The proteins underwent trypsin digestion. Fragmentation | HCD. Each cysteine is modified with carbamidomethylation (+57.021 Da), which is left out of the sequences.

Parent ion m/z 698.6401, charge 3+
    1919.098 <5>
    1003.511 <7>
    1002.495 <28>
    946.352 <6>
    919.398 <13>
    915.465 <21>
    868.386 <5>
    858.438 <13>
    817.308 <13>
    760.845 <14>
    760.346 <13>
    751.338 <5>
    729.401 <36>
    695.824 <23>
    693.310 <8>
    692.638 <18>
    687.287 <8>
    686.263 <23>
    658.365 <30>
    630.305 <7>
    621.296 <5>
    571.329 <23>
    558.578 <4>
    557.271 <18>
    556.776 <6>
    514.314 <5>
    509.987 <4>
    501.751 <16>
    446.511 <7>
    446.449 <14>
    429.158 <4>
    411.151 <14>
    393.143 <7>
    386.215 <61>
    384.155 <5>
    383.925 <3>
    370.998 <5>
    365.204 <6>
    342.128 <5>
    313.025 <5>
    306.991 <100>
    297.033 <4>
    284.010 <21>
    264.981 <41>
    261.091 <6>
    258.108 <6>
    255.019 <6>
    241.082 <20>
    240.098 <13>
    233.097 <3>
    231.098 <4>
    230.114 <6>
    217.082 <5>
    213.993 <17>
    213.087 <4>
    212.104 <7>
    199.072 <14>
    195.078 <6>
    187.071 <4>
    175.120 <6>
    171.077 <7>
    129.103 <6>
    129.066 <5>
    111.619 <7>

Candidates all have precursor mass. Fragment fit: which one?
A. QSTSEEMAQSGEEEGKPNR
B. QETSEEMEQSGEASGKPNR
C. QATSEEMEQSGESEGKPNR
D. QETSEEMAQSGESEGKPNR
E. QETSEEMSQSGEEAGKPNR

QETSEEMEQSGEASGKPNR, choice B. b and y ions that find a matching peak: 4 for A, 16 for B, 4 for C, 9 for D and 9 for E.

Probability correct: 99%
Peak annotations:
y3: 386.215
y7: 729.401
y6: 658.365
y10: 1002.495
y5: 571.329
y13++: 695.824
b6-H2O: 686.263
y9: 915.465
b2-NH3: 241.082
y11-NH3++: 557.271
p-H2O+++: 692.638
y10++: 501.751
y14++ M+1: 760.845
int. SE-H2O: 199.072
b7-H2O: 817.308
y14++: 760.346
b2-H2O: 240.098
y8: 858.438
y12++: 630.305
int. PN: 212.104
b2: 258.108
a2: 230.114
y7++: 365.204
int. EM: 261.091
y1: 175.120
y11-H2O++: 556.776
b8-H2O: 946.352
y16++: 868.386
y12-H2O++: 621.296
b3-NH3: 342.128
y4: 514.314
int. SE: 217.082
y14-H2O++: 751.338
int. ET: 231.098
int. ET-H2O: 213.087
b4-NH3: 429.158
int. GE: 187.071
int. EM-CO: 233.097